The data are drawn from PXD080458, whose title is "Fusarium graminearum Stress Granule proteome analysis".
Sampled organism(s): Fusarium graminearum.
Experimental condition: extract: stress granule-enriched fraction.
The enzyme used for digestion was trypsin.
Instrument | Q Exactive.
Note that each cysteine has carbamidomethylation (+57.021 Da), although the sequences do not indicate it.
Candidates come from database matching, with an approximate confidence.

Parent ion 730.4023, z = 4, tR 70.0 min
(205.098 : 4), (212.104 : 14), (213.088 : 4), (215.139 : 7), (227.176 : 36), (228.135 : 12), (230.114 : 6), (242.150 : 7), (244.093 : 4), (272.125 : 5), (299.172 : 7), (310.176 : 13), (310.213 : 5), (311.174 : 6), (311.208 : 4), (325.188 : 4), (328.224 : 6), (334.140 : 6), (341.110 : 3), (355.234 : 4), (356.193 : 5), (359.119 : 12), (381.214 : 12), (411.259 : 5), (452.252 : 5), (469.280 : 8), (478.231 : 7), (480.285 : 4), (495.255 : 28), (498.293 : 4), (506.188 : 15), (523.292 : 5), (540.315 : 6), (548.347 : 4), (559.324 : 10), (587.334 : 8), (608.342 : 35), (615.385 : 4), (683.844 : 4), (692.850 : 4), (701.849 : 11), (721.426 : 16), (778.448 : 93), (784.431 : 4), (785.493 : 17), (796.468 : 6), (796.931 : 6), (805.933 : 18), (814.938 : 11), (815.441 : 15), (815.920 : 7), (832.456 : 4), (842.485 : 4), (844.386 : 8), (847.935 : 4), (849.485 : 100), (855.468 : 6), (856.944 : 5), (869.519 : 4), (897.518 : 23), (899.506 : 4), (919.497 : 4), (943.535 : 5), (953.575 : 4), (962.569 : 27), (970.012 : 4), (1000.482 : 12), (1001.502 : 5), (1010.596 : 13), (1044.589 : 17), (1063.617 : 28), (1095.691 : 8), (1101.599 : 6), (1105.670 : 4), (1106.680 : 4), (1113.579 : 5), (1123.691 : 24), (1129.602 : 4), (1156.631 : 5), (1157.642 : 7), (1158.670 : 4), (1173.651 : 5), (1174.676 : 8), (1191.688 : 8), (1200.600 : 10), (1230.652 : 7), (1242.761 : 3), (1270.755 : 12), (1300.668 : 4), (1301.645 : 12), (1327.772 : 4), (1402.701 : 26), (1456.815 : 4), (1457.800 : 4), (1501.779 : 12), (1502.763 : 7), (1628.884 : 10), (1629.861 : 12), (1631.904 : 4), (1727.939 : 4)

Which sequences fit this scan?
LLTTSIRPAGIFGEGDVQTLAGILNAYK
Match confidence: 99%
Other possibilities: none close

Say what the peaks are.
205.098 = int(FG) | 212.104 = int(QT-H2O) | 215.139 = int(LT) | 227.176 = b(2) | 228.135 = int(VQ) | 230.114 = int(QT) | 242.150 = int(AGI) | 244.093 = int(GEG) | 272.125 = int(GDV) | 299.172 = int(LNA) | 310.176 = y(2) | 310.213 = b(3)-H2O | 328.224 = b(3) | 334.140 = int(FGE) | 355.234 = int(LAGI) | 359.119 = int(GEGD) | 381.214 = y(3) | 411.259 = b(4)-H2O | 478.231 = y(4)-NH3 | 495.255 = y(4) | 498.293 = b(5)-H2O | 587.334 = y(11)-H2O(2+) | 608.342 = y(5) | 721.426 = y(6) | 778.448 = y(7) | 785.493 = b(7) | 805.933 = b(16)-H2O(2+) | 814.938 = b(16)(2+) | 815.441 = b(16)(2+)+i | 815.920 = y(16)-H2O(2+) | 832.456 = y(8)-NH3 | 849.485 = y(8) | 855.468 = b(17)-H2O(2+) | 919.497 = b(18)-H2O(2+) | 953.575 = b(9) | 962.569 = y(9) | 970.012 = b(19)-H2O(2+) | 1010.596 = b(10) | 1063.617 = y(10) | 1095.691 = a(11) | 1105.670 = b(11)-H2O | 1106.680 = b(11)-H2O+i | 1123.691 = b(11) | 1242.761 = a(12) | 1270.755 = b(12) | 1327.772 = b(13) | 1456.815 = b(14) | 1727.939 = b(17)